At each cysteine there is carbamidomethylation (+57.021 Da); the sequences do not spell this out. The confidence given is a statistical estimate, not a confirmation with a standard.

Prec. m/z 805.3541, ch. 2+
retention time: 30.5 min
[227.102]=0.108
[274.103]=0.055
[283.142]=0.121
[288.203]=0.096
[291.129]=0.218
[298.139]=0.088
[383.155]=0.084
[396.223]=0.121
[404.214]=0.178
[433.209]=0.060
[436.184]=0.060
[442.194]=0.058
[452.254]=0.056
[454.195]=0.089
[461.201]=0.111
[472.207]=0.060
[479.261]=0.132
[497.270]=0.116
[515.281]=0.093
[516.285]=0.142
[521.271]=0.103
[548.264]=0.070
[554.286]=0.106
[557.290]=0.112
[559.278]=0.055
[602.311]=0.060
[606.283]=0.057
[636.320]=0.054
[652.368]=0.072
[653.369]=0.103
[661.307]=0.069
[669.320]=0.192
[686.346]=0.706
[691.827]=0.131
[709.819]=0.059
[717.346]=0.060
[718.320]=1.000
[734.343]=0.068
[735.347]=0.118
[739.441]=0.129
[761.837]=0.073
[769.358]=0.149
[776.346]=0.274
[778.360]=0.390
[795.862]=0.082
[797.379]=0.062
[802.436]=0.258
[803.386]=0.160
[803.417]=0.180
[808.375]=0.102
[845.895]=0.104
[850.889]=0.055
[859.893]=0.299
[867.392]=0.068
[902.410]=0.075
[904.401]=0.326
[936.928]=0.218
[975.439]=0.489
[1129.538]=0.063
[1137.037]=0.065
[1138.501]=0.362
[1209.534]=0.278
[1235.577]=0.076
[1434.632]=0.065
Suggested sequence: SSPEAYAQDEEDLR 0.99
Modified residues: none
Theoretical neutral mass: 1608.6904 Da
Precursor error: +2.0 ppm
Matched intensity: 35%
Peak annotations:
* 288.203 = y2
* 298.139 = internal PEA
* 383.155 = b4-H2O
* 454.195 = b5-H2O
* 461.201 = internal PEAY
* 472.207 = b5
* 718.320 = y12^2
* 761.837 = y13^2
* 776.346 = y6
* 904.401 = y7
* 975.439 = y8
* 1138.501 = y9
* 1209.534 = y10

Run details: Organism: Arabidopsis thaliana. Sample conditions: extract: IgG bead affinity purification, in-gel tryptic digest. The proteins had been digested by trypsin. What were the spectra measured on? maXis.